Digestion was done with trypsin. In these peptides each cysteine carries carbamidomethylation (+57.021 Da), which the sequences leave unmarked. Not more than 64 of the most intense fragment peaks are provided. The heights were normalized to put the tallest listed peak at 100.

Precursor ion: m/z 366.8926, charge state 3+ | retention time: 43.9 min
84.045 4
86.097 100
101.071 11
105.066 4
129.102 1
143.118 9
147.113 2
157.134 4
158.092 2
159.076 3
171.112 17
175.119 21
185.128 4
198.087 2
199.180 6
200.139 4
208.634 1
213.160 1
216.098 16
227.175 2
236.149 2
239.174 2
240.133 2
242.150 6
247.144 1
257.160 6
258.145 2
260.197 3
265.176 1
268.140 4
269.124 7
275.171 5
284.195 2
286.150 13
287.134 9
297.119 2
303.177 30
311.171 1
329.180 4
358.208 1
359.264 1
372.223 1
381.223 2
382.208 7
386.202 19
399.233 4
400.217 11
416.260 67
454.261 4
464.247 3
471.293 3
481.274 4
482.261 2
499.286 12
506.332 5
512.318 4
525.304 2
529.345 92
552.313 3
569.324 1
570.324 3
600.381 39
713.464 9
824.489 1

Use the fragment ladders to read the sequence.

The 3+ precursor ion, m/z 366.8926, has neutral mass 1097.656 Da.

Reading the y ions from the C-terminus, with water plus a proton (19.018) as the start:
y1 175.119: +156.101 = R
y2 303.177: +128.058 = Q
y3 416.260: +113.083 = L/I
y4 529.345: +113.085 = L/I
y5 600.381: +71.036 = A
y6 713.464: +113.083 = L/I
Intact peptide (MH+) less the final y ion: 385.20 = unidentified residues

Here is the b series, read from the N-terminus and starting from a proton (1.007):
b2 171.112: +170.105 = possibly A + V, or G + L/I
b3 258.145: +87.033 = S
b4 386.202: +128.057 = Q
b5 499.286: +113.084 = L/I
b6 570.324: +71.038 = A

That gives [170.105 Da]SQLALLQR; these steps do not settle the rest. L = Leu or Ile.

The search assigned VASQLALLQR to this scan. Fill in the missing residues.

170.105: VA, 170.106 by calculation
Whole peptide: calculated 1097.656 Da, measured 1097.656.

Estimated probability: 99%
Peak identities: 175.119 = y1, 303.177 = y2, 416.260 = y3, 208.634 = y3++, 529.345 = y4, 265.176 = y4++, 600.381 = y5, 713.464 = y6, 171.112 = b2, 258.145 = b3, 386.202 = b4, 499.286 = b5, 570.324 = b6, 158.092 = y1-NH3, 286.150 = y2-NH3, 399.233 = y3-NH3, 512.318 = y4-NH3, 240.133 = b3-H2O, 481.274 = b5-H2O, 482.261 = b5-NH3, 552.313 = b6-H2O, 143.118 = a2, 358.208 = a4, 471.293 = a5, 157.134 = int(LA-CO), 159.076 = int(AS), 185.128 = int(LA), 198.087 = int(SQ-H2O), 199.180 = int(LL-CO), 216.098 = int(SQ), 227.175 = int(LL), 242.150 = int(QL), 269.124 = int(ASQ-H2O), 287.134 = int(ASQ), 311.171 = int(SQL-H2O), 329.180 = int(SQL), 400.217 = int(ASQL), 84.045 = imm(Q-NH3), 86.097 = imm(L/I), 101.071 = imm(Q)